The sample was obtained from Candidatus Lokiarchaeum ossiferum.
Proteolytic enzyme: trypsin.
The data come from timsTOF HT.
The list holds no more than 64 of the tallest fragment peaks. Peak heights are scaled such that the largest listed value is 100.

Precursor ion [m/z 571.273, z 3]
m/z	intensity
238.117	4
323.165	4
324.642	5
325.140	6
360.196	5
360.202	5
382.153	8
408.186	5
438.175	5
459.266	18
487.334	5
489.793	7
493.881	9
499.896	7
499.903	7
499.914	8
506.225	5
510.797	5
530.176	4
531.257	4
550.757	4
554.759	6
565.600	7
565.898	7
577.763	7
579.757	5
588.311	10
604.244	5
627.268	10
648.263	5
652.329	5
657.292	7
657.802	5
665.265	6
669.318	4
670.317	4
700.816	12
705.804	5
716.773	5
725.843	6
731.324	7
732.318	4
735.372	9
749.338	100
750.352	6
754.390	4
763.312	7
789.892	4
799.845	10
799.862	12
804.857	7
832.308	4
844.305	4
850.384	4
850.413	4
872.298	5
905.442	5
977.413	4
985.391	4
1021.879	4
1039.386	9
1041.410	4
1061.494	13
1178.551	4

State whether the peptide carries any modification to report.
No, none to report.

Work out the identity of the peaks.
360.196 y3
459.266 y4
588.311 y5
735.372 y6
850.413 y7
1061.494 y9
531.257 y9^2
657.292 y11^2
700.816 y12^2
749.338 y13^2
499.896 y13^3
799.862 y14^2
977.413 b9
627.268 b11^2
579.757 y10-H2O^2
565.600 precursor-NH3^3

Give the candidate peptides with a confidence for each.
{"ITPSHDPNDFEVGQR": "99%"}